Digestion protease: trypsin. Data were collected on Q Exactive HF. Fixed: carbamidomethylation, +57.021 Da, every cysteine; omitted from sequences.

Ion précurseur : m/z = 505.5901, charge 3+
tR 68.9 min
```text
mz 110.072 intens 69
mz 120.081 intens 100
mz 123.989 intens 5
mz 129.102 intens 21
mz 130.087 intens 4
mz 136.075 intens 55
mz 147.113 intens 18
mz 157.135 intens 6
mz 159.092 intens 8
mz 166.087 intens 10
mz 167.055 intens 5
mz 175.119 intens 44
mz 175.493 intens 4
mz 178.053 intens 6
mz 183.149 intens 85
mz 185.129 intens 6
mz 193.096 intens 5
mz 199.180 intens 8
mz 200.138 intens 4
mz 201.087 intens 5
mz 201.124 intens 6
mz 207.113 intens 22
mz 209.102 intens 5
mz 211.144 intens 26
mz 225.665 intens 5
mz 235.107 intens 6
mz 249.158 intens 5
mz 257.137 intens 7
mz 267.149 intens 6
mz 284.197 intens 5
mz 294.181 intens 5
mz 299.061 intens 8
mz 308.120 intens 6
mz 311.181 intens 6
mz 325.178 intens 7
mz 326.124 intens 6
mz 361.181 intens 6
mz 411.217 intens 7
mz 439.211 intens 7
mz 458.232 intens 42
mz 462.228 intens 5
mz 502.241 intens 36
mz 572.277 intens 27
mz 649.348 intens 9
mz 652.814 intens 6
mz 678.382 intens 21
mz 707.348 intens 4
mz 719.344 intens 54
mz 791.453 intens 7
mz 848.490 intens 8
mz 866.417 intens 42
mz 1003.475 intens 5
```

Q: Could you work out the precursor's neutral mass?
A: A neutral mass of 1513.748 Da follows from (m/z − 1.00728) × 3.

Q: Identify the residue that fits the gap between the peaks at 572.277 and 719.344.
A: Between the peaks lies a gap of 147.067, matching phenylalanine (F), for which the residue mass is 147.068.

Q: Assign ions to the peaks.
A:
y1	175.119
y3	361.181
y4	458.232
y5	572.277
y6	719.344
y7	866.417
y8	1003.475
y8^2+	502.241
y11^2+	652.814
b2	211.144
b6	649.348
b6^2+	325.178
a2	183.149
internal-LIG	284.197
internal-IGMH	439.211
immonium H	110.072
immonium F	120.081

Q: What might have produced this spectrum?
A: PLIGMHFFNPADR [99%]